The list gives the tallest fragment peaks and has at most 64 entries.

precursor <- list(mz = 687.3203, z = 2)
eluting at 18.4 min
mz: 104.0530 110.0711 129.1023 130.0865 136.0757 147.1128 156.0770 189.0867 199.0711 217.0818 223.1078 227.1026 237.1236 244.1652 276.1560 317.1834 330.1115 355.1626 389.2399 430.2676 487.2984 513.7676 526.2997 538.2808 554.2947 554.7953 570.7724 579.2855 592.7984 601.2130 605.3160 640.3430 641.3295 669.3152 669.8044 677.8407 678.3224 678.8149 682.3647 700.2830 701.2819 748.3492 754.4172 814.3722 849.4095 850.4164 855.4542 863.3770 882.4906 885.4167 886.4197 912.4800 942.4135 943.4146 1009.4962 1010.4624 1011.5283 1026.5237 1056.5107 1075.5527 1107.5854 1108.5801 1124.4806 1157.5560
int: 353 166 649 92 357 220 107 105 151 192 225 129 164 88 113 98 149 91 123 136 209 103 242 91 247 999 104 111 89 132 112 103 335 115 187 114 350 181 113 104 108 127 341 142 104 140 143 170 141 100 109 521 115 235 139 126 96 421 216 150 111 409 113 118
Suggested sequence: ESMNGTIDHLEK
Estimated confidence: fairly high, 90%
Modifications: none; Monoisotopic mass: 1372.6293 Da; Backbone bonds with an ion: 10 of 11; From protein: Ribosome-recycling factor (frr, F0RC25); Location: 14-25; Taxon: Cellulophaga lytica; Precursor neutral mass: 1372.626 Da; Residues the ladder does not order: E1-S2
Fragment annotation: 104.0530 immonium M; 110.0711 immonium H; 129.1023 y1-H2O; 130.0865 y1-NH3; 147.1128 y1; 189.0867 a2; 199.0711 b2-H2O; 217.0818 b2; 276.1560 y2; 330.1115 b3-H2O; 389.2399 y3; 513.7676 y9++; 526.2997 y4; 570.7724 y10-NH3++; 579.2855 y10++; 641.3295 y5; 678.3224 prec-H2O++; 678.8149 prec-NH3++; 754.4172 y6; 855.4542 y7; 912.4800 y8; 1009.4962 y9-NH3; 1026.5237 y9; 1157.5560 y10

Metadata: The study's record names Cellulophaga lytica and Pseudosulfitobacter pseudonitzschiae. Sample conditions: material: cells from agar colonies; medium: RMAR agar (1.2% agar). The proteins underwent trypsin digestion. Acquisition: HCD on Orbitrap Exploris 480.